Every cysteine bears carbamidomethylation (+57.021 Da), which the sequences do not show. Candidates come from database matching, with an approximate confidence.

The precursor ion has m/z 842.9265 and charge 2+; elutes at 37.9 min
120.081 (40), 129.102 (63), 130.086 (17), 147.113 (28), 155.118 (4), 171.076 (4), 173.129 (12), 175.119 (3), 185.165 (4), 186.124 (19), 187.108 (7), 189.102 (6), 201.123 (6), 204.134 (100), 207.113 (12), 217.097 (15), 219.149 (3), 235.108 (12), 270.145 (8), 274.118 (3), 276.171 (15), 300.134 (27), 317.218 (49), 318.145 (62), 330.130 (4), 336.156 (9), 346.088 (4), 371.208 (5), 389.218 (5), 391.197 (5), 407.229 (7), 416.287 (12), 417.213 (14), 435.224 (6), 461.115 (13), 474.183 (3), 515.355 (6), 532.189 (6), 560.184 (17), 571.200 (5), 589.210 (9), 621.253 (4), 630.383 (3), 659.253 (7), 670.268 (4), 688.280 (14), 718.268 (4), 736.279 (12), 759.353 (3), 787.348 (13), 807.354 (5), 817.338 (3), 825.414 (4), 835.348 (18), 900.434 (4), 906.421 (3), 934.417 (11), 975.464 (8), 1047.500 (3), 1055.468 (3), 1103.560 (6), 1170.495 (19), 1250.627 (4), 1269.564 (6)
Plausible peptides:
* FSTVFKDDDDVVIGK, 99%
PTMs: none; Formula: C76H117N17O26; Monoisotopic mass: 1683.8356 Da; Explained intensity: 73%; Backbone bonds with an ion: 12 of 14; Protein: Actin-related protein 2/3 complex subunit 2 (ARPC2, O15144); Protein's organism: Homo sapiens; Neutral mass: 1683.838 Da
Matched peaks:
120.081 40 Imm-F
129.102 63 y(1)-H2O
130.086 17 y(1)-NH3
147.113 28 y(1)
155.118 4 ?
171.076 4 ?
173.129 12 int TV-CO
175.119 3 ?
185.165 4 ?
186.124 19 y(2)-H2O
187.108 7 y(2)-NH3
189.102 6 ?
201.123 6 int TV
204.134 100 y(2)
207.113 12 a(2)
217.097 15 b(2)-H2O
219.149 3 ?
235.108 12 b(2)
270.145 8 ?
274.118 3 ?
276.171 15 int FK
300.134 27 ?
317.218 49 y(3)
318.145 62 b(3)-H2O
330.130 4 int DDV
336.156 9 b(3)
346.088 4 int DDD
371.208 5 ?
389.218 5 ?
391.197 5 int FKD
407.229 7 a(4)
416.287 12 y(4)
417.213 14 b(4)-H2O
435.224 6 b(4)
461.115 13 int DDDD
474.183 3 int KDDD
515.355 6 y(5)
532.189 6 ?
560.184 17 ?
571.200 5 ?
589.210 9 ?
621.253 4 ?
630.383 3 y(6)
659.253 7 ?
670.268 4 ?
688.280 14 ?
718.268 4 ?
736.279 12 ?
759.353 3 ?
787.348 13 ?
807.354 5 ?
817.338 3 ?
825.414 4 b(7)
835.348 18 ?
900.434 4 ?
906.421 3 ?
934.417 11 ?
975.464 8 y(9)
1047.500 3 ?
1055.468 3 b(9)
1103.560 6 y(10)
1170.495 19 b(10)
1250.627 4 y(11)
1269.564 6 b(11)

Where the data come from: Sample organism: Homo sapiens. Recorded for this sample: clinical group: histologically normal; time: adult; material: monocytes; extract: basic reversed-phase peptide fractionation; method: basic reversed-phase fractionation, LTQ Orbitrap Velos; fraction: 07. MS/MS fragmentation: HCD.